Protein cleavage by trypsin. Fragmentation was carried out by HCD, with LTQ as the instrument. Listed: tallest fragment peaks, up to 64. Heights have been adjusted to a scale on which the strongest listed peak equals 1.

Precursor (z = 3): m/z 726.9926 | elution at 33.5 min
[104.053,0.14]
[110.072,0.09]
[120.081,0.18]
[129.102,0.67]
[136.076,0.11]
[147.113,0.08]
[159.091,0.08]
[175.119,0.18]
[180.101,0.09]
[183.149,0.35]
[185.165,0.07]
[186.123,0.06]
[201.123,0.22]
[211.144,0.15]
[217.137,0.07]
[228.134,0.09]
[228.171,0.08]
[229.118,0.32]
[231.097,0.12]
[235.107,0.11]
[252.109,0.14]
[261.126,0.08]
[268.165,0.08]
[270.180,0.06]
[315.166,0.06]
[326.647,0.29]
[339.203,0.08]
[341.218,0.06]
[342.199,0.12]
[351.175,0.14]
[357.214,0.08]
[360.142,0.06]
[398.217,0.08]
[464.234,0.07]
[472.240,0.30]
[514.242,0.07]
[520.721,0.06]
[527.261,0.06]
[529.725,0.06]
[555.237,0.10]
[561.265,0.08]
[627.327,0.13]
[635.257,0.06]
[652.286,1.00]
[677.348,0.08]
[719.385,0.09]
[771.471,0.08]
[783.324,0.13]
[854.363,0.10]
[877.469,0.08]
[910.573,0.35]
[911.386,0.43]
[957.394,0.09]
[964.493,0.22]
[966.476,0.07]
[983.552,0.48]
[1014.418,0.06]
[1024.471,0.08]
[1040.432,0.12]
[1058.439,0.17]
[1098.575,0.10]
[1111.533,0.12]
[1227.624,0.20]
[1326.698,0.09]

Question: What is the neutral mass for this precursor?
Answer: Multiplying (m/z − 1.00728) by 3 gives a neutral mass of 2177.956 Da.

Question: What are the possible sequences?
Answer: FIHEGEEDTPIGAMPGC(+57.02)YR
Confidence: confident

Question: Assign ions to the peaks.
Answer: 104.053 imm M | 110.072 imm H | 120.081 imm F | 136.076 imm Y | 175.119 y1 | 268.165 int(PIG) | 326.647 y5++ | 339.203 int(PIGA) | 398.217 b3 | 520.721 b9-H2O++ | 527.261 b4 | 529.725 b9++ | 555.237 y4 | 561.265 y10++ | 635.257 y5-NH3 | 652.286 y5 | 783.324 y6 | 854.363 y7 | 911.386 y8 | 957.394 b8 | 1024.471 y9 | 1040.432 b9-H2O | 1058.439 b9

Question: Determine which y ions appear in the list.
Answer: y1, y4, y5, y6, y7, y8, y9 and y10.

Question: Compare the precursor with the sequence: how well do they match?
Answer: Calc. m/z 726.9910, error +2.3 ppm.

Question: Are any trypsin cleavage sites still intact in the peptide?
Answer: Zero missed sites.

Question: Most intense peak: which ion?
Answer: The peak at m/z 652.286 belongs to y5, i.e. the last 5 residues (PGCYR), charge 1+.